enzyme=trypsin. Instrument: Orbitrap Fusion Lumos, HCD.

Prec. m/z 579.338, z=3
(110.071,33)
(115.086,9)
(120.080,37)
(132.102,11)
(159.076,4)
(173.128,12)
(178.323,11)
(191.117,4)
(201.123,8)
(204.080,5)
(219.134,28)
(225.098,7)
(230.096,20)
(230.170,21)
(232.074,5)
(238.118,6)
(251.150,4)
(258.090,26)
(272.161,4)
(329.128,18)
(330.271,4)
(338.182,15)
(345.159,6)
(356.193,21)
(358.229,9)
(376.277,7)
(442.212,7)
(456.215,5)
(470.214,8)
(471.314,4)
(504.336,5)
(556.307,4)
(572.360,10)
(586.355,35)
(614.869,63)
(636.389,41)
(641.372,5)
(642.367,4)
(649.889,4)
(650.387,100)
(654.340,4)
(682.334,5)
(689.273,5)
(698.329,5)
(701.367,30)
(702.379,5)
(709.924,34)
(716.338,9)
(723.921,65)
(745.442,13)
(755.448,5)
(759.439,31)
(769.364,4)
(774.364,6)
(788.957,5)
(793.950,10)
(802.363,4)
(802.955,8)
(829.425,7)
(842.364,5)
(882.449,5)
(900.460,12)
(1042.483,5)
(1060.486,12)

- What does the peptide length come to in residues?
  It contains 12 residues.

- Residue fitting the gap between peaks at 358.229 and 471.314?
  The interval measures 113.085 and matches leucine or isoleucine (L/I), residue mass 113.084.

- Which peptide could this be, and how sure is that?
  (tmt)-QLDDLK(tmt)GAFASL (very high)

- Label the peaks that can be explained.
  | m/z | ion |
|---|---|
| 132.102 | y1+ +L |
| 219.134 | y2+ +S |
| 358.229 | b1+ +(tmt)-Q |
| 471.314 | b2+ +L |
| 701.367 | b4+ +DD |
| 586.355 | b6++ +LK(tmt) |
| 614.869 | b7++ +G |
| 650.387 | b8++ +A |
| 723.921 | b9++ +F |
| 759.439 | b10++ +A |
| 802.955 | b11++ +S |
| 201.123 | y2-H2O+ |
| 272.161 | y3-H2O+ |
| 793.950 | b11-H2O++ |
| 159.076 | internal AS |
| 120.080 | Imm-F |
| 230.170 | intact tag |